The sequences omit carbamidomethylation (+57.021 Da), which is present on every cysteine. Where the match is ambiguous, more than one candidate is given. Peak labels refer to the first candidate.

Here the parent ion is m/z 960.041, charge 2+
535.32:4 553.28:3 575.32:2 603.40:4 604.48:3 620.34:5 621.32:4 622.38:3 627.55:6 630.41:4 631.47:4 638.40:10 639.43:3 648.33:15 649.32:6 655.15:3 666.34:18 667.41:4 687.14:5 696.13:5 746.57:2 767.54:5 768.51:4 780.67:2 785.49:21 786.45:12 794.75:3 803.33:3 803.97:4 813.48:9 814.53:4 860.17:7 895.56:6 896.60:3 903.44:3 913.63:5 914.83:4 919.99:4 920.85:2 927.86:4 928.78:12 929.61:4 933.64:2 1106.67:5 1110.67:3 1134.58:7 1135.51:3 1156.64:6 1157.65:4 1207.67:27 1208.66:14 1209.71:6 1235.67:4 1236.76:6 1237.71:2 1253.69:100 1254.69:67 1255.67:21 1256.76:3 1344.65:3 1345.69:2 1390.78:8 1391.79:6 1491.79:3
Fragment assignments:
575.32: y5
638.40: a6
648.33: b6-H2O
666.34: b6
667.41: b6 isotope
767.54: y7-H2O
785.49: y7
786.45: y7 isotope
895.56: y8-H2O
903.44: y16 2+
913.63: y8
1134.58: b10
1135.51: b10 isotope
1156.64: y10
1157.65: y10 isotope
1235.67: y11-H2O
1236.76: y11-NH3
1237.71: y11-NH3 isotope
1253.69: y11
1254.69: y11 isotope
1344.65: b12
1345.69: b12 isotope
1390.78: y12
1391.79: y12 isotope
1491.79: y13
Matches:
#1 LSINTHPS[Formyl]QKPLSITVR [fairly high]
Mods: formylation on S8; Elemental formula: C84H143N25O26; Theoretical neutral mass: 1918.0636 Da; Backbone bonds with an ion: 8 of 16; Protein match: Complement C3 (C3, P01024); Residues: 409-425; Measured neutral mass: 1918.067 Da; Order not fixed by the main ion series: S2-N4, S8-Q9, P11-L12, S13-R17

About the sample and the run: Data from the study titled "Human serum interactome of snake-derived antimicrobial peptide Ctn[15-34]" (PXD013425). The sample derives from Homo sapiens. The peptides result from digestion with trypsin. Fragmentation by CID; spectra measured on LTQ Orbitrap Velos. Fragment masses are of low resolution, good to about 0.5 m/z.